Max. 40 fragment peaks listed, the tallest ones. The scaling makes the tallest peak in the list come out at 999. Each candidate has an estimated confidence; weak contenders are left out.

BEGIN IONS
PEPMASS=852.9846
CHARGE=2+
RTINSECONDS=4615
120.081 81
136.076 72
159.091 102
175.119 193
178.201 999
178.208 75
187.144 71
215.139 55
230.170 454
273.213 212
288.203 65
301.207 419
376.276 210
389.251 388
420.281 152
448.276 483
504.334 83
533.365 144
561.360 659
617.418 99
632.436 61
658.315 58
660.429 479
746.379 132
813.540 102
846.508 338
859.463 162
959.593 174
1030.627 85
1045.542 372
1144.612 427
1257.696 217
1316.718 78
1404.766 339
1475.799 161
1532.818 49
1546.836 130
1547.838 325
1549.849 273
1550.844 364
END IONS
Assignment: [TMT6plex]-AFIVWLANGDTLR
Certainty: near certain, 99%
Formula: C77[13C]4H126N19[15N]O20
Theoretical neutral mass: 1703.9562 Da
Error: -0.9 ppm
Matched intensity: 69%
Backbone bonds with an ion: 10 of 12
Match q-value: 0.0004
Protein: Transducin beta-like protein 2 (Tbl2, Q9R099)
Measured neutral mass: 1703.955 Da
Ions assigned: 120.08 Imm-F, 159.09 Imm-W, 175.12 y1, 187.14 int. TL-CO, 215.14 int. TL, 230.17 cleaved tag, 273.21 a1, 288.20 y2, 301.21 b1, 389.25 y3, 420.28 a2, 448.28 b2, 533.37 a3, 561.36 b3, 632.44 a4, 658.32 y6-NH3, 660.43 b4, 746.38 y7, 846.51 b5, 859.46 y8, 959.59 b6, 1030.63 b7, 1045.54 y9, 1144.61 y10, 1257.70 y11, 1316.72 b10, 1404.77 y12

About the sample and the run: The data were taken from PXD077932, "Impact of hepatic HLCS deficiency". Organism of origin: Mus musculus. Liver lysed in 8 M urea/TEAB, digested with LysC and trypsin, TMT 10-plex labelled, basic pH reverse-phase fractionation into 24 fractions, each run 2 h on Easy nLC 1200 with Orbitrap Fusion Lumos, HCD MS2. Sample conditions: run type: fraction series; material: liver; genotype: Hlcs floxed; time: 24 h fasted; tmt mix: eGFP-injected control and iCre-injected Hlcs liver knockout; fraction: 23. The protease here was trypsin. Instrument: Orbitrap Fusion Lumos; fragmentation: HCD.